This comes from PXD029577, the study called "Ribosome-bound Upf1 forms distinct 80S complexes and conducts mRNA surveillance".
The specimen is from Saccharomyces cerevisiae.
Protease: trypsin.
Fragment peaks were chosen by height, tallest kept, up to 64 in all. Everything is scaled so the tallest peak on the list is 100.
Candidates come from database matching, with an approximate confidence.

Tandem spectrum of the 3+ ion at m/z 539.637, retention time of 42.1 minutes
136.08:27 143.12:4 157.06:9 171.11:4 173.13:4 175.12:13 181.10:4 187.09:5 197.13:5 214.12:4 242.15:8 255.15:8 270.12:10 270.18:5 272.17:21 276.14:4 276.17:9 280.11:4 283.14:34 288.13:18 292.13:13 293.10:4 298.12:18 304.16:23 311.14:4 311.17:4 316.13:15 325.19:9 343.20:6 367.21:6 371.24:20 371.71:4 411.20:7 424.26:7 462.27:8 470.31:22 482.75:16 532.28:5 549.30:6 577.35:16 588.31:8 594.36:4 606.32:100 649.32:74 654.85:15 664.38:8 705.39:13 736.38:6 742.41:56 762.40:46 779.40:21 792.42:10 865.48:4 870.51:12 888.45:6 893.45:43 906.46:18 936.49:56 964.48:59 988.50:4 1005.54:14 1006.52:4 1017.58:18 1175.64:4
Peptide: GALTVGIVNSVGSSISR, 99%
Modified residues: none | Calculated mass: 1615.8893 Da | Bonds covered: 11 of 16 | Protein: Glutamine--fructose-6-phosphate aminotransferase [isomerizing] (GFA1, P14742) | Location: 471-487 | Neutral mass: 1615.889 Da
Explained peaks: 175.12 is y1 +R, 462.27 is y4 +SIS, 549.30 is y5 +S, 606.32 is y6 +G, 705.39 is y7 +V, 792.42 is y8 +S, 906.46 is y9 +N, 1005.54 is y10 +V, 1175.64 is y12 +GI, 242.15 is b3 +GAL, 343.20 is b4 +T, 532.28 is y5-NH3, 888.45 is y9-H2O, 988.50 is y10-NH3, 325.19 is b4-H2O, 424.26 is b5-H2O, 594.36 is b7-H2O, 270.18 is internal VGI